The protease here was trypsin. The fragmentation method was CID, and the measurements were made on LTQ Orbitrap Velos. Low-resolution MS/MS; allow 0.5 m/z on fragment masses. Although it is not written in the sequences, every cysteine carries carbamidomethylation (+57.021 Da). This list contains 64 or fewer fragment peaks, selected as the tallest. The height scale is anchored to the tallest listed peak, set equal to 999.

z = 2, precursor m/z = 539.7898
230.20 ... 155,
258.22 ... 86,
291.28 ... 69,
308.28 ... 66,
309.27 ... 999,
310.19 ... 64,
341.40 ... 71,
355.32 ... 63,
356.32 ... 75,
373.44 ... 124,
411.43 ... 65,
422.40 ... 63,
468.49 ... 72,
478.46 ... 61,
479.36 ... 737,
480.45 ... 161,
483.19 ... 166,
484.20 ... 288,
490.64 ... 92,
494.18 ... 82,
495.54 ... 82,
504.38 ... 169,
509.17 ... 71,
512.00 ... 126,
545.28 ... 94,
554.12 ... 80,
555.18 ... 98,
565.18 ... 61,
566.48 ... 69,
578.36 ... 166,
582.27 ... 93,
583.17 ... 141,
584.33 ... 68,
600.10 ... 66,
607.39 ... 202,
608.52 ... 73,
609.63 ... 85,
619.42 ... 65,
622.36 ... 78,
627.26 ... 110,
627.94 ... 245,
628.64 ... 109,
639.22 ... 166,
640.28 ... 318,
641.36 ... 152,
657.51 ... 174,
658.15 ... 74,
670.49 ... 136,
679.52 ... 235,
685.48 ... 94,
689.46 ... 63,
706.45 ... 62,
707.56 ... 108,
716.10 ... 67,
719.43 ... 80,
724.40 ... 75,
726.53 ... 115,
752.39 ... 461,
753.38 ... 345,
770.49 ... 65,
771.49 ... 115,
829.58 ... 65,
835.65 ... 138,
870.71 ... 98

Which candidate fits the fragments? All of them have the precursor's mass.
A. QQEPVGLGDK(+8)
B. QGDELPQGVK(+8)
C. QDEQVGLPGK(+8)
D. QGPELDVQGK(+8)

C, namely QDEQVGLPGK(+8).

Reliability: very strong, 99%
Peaks accounted for:
  309.27 y3+
  422.40 y4+
  479.36 y5+
  578.36 y6+
  706.45 y7+
  835.65 y8+
  373.44 b3+
  657.51 b6+
  770.49 b7+
  291.28 y3-H2O+
  689.46 y7-NH3+
  355.32 b3-H2O+
  356.32 b3-NH3+
  483.19 b4-H2O+
  484.20 b4-NH3+
  582.27 b5-H2O+
  640.28 b6-NH3+
  752.39 b7-H2O+
  480.45 y5+ iso1
  641.36 b6-NH3+ iso1